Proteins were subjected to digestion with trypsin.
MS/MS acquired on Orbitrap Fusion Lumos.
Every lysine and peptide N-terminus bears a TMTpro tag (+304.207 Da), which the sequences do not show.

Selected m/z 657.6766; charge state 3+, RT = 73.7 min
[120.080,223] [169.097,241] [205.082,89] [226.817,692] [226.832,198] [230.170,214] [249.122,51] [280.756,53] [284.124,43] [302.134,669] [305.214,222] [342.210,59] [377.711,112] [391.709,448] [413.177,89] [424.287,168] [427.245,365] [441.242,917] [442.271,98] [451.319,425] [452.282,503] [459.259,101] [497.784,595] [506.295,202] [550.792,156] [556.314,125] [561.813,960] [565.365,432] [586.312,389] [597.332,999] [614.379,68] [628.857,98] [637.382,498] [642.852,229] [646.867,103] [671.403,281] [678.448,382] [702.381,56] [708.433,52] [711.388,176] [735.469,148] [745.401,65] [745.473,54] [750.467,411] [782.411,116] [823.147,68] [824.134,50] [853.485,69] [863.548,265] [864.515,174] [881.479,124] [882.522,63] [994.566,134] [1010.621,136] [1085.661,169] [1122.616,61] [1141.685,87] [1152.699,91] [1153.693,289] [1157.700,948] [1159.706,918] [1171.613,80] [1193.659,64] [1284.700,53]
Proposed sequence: HGGPEVLQAVEFTPAD, 99%
Modified residues: only the fixed ones; Chemical formula: C82[13C]7H136N20[15N]2O28; Calculated mass: 1970.0070 Da; Precursor mass error: +0.5 ppm; Intensity explained: 38%; Cleavages seen: 11 of 15; Precursor neutral mass: 1970.008 Da; Cleavage: one end was not made by the enzyme
Fragment annotation: 597.332 -> b9++, 561.813 -> b8++, 441.242 -> b6++, 302.134 -> y3, 497.784 -> b7++, 391.709 -> b5++, 120.080 -> imm(F), 305.214 -> cleaved tag, 711.388 -> b11++, 994.566 -> b7, 556.314 -> b3, 881.479 -> b6, 782.411 -> b5, 646.867 -> b10++, 442.271 -> b1, 205.082 -> y2, 853.485 -> a6, 1193.659 -> b9, 1122.616 -> b8, 702.381 -> b11-H2O++, 284.124 -> y3-H2O